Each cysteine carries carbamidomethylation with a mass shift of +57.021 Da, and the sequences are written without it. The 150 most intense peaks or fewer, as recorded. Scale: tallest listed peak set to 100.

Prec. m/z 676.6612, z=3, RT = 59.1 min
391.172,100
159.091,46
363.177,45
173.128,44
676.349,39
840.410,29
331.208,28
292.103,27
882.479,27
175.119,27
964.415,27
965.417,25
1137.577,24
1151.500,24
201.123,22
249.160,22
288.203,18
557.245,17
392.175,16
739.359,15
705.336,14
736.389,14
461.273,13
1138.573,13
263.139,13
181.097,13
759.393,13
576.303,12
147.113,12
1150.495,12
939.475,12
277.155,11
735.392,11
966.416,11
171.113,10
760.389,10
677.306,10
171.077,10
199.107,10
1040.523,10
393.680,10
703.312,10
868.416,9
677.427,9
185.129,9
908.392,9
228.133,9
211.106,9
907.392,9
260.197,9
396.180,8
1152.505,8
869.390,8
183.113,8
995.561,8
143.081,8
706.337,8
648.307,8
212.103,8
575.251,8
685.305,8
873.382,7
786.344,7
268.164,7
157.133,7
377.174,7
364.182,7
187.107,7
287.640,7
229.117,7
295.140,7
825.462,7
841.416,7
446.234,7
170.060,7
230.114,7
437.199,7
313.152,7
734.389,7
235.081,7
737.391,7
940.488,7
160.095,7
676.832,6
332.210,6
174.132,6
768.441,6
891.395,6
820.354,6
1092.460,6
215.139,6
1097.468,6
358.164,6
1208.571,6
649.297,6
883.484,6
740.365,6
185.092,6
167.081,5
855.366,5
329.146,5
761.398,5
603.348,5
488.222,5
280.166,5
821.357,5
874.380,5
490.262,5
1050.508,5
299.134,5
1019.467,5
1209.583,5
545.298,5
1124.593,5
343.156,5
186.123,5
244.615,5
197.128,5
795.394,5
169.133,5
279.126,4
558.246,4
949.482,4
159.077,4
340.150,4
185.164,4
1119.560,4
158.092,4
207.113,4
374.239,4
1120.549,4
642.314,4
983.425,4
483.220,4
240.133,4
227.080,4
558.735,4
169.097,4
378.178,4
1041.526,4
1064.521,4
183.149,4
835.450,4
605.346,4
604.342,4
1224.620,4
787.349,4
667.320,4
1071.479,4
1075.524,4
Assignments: [(147.113, "y1+ +K"), (260.197, "y2+ +L"), (374.239, "y3+ +N"), (461.273, "y4+ +S"), (576.303, "y5+ +D"), (739.359, "y6+ +Y"), (840.410, "y7+ +T"), (939.475, "y8+ +V"), (1040.523, "y9+ +T"), (1137.577, "y10+ +P"), (1224.620, "y11+ +S"), (235.081, "b2+ +HN[-17.0265]"), (292.103, "b3+ +G"), (391.172, "b4+ +V"), (488.222, "b5+ +P"), (244.615, "b5++"), (575.251, "b6+ +S"), (703.312, "b7+ +Q"), (891.395, "b9+ +TS"), (1119.560, "y10-H2O+"), (1120.549, "y10-NH3+"), (557.245, "b6-H2O+"), (279.126, "b6-H2O++"), (685.305, "b7-H2O+"), (343.156, "b7-H2O++"), (786.344, "b8-H2O+"), (393.680, "b8-H2O++"), (873.382, "b9-H2O+"), (437.199, "b9-H2O++"), (1071.479, "b11-H2O+"), (363.177, "a4+"), (295.140, "int PSQ-H2O"), (313.152, "int PSQ"), (364.182, "a4+ isotope"), (392.175, "b4+ isotope"), (558.246, "b6-H2O+ isotope"), (740.365, "y6+ isotope"), (787.349, "b8-H2O+ isotope"), (841.416, "y7+ isotope"), (874.380, "b9-H2O+ isotope"), (1041.526, "y9+ isotope"), (1138.573, "y10+ isotope")]
Proposed sequence: HN[-17.0265]GVPSQTSPTVTYDSNLK
Assignment confidence: 70%
Could also be: none
Precursor neutral mass: 2026.962 Da

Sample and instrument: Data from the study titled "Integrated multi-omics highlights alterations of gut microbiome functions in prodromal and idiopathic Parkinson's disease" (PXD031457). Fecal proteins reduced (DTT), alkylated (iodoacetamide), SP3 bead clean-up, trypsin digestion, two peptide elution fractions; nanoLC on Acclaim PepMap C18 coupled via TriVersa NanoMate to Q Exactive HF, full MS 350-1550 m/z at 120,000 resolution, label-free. Sample details: organism: human gut metagenome; material: feces. Proteolysis was carried out with trypsin. For these measurements the instrument was Q Exactive HF.